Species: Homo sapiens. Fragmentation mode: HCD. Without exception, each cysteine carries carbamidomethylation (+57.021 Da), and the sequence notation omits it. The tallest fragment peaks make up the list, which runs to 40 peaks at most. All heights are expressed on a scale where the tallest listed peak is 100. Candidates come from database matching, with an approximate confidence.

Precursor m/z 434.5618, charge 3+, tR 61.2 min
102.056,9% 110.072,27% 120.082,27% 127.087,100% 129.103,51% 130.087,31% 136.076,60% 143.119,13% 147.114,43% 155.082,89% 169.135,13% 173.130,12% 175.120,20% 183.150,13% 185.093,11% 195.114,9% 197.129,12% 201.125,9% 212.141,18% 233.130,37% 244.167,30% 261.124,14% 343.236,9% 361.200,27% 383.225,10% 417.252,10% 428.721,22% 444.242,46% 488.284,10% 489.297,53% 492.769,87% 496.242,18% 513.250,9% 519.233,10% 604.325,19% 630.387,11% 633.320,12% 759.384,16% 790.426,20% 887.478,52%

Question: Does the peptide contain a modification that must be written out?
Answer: Modifications to report: none.

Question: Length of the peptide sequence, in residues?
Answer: Its length is 11 residues.

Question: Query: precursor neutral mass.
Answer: First m/z − 1.00728, then × 3: 1300.664 Da.

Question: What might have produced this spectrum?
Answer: GPYPPSVDWRK
Est. probability: 99%

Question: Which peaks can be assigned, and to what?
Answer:
127.087  a2
129.103  y1-H2O
130.087  y1-NH3
136.076  imm(Y)
147.114  y1
155.082  b2
185.093  PS internal
195.114  PP internal
233.130  PY-CO internal
261.124  PY internal
444.242  y7++
489.297  y3
492.769  y8++
496.242  PPSVD internal
604.325  y4
790.426  y6
887.478  y7

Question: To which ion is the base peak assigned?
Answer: The peak at m/z 127.087 is the ion a2, which here means the first 2 residues (GP), charge 1+, minus CO.

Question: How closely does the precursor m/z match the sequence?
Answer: The m/z calculates to 434.5594, so the error is +5.5 ppm.

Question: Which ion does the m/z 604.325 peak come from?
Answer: m/z 604.325 is assigned as y4, that is, the last 4 residues (DWRK), charge 1+.

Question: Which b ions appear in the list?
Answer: b2.